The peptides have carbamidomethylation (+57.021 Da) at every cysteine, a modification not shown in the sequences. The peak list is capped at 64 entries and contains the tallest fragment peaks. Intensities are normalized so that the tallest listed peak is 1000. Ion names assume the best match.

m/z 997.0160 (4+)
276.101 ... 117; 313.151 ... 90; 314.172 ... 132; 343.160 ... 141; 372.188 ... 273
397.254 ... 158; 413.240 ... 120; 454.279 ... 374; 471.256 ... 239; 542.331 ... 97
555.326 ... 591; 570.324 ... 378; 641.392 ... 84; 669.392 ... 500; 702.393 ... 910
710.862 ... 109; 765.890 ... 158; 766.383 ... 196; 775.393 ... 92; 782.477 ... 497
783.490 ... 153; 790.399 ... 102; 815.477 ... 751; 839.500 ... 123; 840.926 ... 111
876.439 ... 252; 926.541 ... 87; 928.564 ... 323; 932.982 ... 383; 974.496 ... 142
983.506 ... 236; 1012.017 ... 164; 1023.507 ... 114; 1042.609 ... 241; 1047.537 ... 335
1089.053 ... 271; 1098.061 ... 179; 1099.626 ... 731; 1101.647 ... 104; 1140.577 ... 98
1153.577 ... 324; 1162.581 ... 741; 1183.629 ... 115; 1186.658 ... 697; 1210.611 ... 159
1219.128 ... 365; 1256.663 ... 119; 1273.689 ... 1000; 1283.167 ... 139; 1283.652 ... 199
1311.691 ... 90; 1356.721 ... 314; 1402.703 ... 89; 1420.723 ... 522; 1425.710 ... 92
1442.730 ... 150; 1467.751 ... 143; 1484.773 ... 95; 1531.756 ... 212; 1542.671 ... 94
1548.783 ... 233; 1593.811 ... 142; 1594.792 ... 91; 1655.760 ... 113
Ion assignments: 397.254 y3, 454.279 y4, 555.326 y5, 702.393 y6, 815.477 y7, 928.564 y8, 1042.609 y9, 1099.626 y10, 1186.658 y11, 1273.689 y12, 1420.723 y13, 710.862 y13²⁺, 1548.783 y14, 372.188 b3, 471.256 b4, 570.324 b5, 669.392 b6, 782.477 b7, 839.500 b8, 1183.629 b11, 1311.691 b13, 1442.730 b14, 790.399 b15²⁺, 840.926 b16²⁺, 876.439 b17²⁺, 932.982 b18²⁺, 983.506 b19²⁺, 1012.017 b20²⁺, 1047.537 b21²⁺, 1098.061 b22²⁺, 1162.581 b23²⁺, 775.393 b23³⁺, 1219.128 b24²⁺, 1256.663 y12-NH3, 1356.721 y13-CH4SO, 1402.703 y13-H2O, 1531.756 y14-NH3, 765.890 y14-H2O²⁺, 766.383 y14-NH3²⁺, 1425.710 b14-NH3, 974.496 b19-H2O²⁺, 1089.053 b22-H2O²⁺, 1153.577 b23-H2O²⁺, 1210.611 b24-NH3²⁺, 542.331 a5, 276.101 QM[Oxidation] internal, 314.172 DVV internal, 343.160 QDV internal, 413.240 DVVV internal
Best candidate: KQDVVVLGSQEGAMHTALTGATEIQM[Oxidation]SSGNLLFTGHLK, probability 30%; else KQDVVVLGSQEGAMHTALTGATEIQM[Oxidation]SSGNILFTGHLK, probability 30%; else KQDVVVIGSQEGAMHTALTGATEIQM[Oxidation]SSGNLLFTGHLK, probability 30%
I/L variants: identical fragment masses.
Observed mass: 3984.035 Da

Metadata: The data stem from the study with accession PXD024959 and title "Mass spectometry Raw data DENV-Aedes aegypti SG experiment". The study's record names Aedes aegypti and Dengue virus. The proteins underwent trypsin digestion.